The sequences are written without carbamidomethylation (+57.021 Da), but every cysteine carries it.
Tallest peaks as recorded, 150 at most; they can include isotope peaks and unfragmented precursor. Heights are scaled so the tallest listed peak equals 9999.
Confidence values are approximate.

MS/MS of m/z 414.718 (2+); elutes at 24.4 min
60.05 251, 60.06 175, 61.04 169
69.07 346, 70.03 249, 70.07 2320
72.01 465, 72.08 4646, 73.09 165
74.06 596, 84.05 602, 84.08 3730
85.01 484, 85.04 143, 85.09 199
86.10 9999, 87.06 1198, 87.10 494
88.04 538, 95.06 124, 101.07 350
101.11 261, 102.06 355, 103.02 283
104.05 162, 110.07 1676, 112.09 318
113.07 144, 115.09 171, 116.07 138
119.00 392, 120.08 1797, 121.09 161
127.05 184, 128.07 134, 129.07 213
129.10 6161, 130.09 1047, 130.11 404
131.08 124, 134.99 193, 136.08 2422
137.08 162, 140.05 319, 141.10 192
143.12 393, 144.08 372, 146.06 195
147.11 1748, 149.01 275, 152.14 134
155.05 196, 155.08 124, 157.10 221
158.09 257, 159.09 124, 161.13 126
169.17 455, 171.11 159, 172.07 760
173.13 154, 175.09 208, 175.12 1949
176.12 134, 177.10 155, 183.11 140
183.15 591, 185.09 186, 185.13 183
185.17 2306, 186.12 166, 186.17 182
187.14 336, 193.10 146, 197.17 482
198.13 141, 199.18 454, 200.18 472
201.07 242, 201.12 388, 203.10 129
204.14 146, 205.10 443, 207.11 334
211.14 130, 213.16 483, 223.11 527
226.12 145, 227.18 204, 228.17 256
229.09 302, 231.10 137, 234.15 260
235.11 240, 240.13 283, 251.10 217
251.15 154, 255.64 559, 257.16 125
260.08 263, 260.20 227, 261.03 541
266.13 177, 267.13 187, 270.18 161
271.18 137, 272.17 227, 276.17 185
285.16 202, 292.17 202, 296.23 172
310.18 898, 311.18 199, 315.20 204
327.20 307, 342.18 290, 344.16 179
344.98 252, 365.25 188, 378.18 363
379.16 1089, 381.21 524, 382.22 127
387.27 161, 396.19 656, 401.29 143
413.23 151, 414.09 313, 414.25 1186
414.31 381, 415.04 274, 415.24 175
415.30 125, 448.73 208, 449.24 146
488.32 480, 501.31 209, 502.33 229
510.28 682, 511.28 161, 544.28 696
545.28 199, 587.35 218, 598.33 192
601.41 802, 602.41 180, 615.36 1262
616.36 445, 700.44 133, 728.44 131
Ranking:
1. NGIYAYK (confidence 95%)
PTMs: none
Formula: C39H57N9O11
Calculated mass: 827.4178 Da
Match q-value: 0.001
Observed mass: 827.421 Da
Residues the ladder does not order: N1-G2
Peak assignments:
| m/z | ion |
|---|---|
| 84.08 | imm K-NH3 |
| 85.09 | imm K-NH3 isotope |
| 86.10 | imm L/I |
| 87.06 | a1+ |
| 87.10 | imm L/I isotope |
| 101.11 | imm K |
| 129.10 | y1-H2O+ |
| 130.09 | y1-NH3+ |
| 130.11 | y1-H2O+ isotope |
| 136.08 | imm Y |
| 137.08 | imm Y isotope |
| 144.08 | a2+ |
| 147.11 | y1+ |
| 155.05 | b2-NH3+ |
| 172.07 | b2+ |
| 257.16 | a3+ |
| 285.16 | b3+ |
| 292.17 | y2-H2O+ |
| 310.18 | y2+ |
| 311.18 | y2+ isotope |
| 381.21 | y3+ |
| 382.22 | y3+ isotope |
| 544.28 | y4+ |
| 545.28 | y4+ isotope |
Likely interfering peptide: VINNLVR, charge 2, m/z 414.26; its peaks: y1+ 175.12, b2+ 213.16, b3+ 327.20, y3+ 387.27, y4+ 501.31, y5+ 615.36, y6+ 728.44

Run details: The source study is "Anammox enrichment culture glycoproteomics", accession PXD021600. Species in the dataset: Candidatus Kuenenia stuttgartensis and Candidatus Brocadia sapporoensis. Sample conditions: material: enrichment culture biomass. Protein digestion was performed with trypsin. Recorded with HCD fragmentation (instrument: Q Exactive).